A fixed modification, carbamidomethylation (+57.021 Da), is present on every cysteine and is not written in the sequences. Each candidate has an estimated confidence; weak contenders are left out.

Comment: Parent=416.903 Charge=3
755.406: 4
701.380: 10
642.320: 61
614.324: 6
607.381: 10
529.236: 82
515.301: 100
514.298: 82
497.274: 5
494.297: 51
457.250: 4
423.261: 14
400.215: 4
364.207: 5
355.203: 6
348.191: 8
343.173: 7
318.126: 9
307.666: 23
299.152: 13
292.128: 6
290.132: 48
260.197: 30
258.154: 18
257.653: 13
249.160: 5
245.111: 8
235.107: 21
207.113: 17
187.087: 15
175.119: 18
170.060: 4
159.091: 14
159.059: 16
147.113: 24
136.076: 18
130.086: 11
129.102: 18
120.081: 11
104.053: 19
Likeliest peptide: GERADLIAYLK [very strong]
Mods: none; Intensity explained: 41%; Cleavages seen: 7 of 10; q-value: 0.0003; Protein match: Cytochrome c, somatic (Cycs, P62897); Organism: Mus musculus; Stretches of unproven order: G1-R3, A4-D5
Interpreted peaks:
755.406: 4 b7+
701.380: 10 ?
642.320: 61 b6+
614.324: 6 a6+
607.381: 10 y5+
529.236: 82 b5+
515.301: 100 ?
514.298: 82 ?
497.274: 5 ?
494.297: 51 y4+
457.250: 4 ?
423.261: 14 y3+
400.215: 4 ?
364.207: 5 ?
355.203: 6 ?
348.191: 8 internal IAY
343.173: 7 b3+
318.126: 9 ?
307.666: 23 ?
299.152: 13 ?
292.128: 6 ?
290.132: 48 ?
260.197: 30 y2+
258.154: 18 ?
257.653: 13 ?
249.160: 5 ?
245.111: 8 ?
235.107: 21 ?
207.113: 17 ?
187.087: 15 ?
175.119: 18 ?
170.060: 4 ?
159.091: 14 ?
159.059: 16 ?
147.113: 24 y1+
136.076: 18 immonium Y
130.086: 11 y1-NH3+
129.102: 18 y1-H2O+
120.081: 11 ?
104.053: 19 ?

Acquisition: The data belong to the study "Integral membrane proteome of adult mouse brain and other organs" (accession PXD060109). This one is from Mus musculus. The sample: genotype: wild type; material: heart; extract: integral membrane fraction (carbonate-extracted); time: adult. Digestion enzyme: trypsin.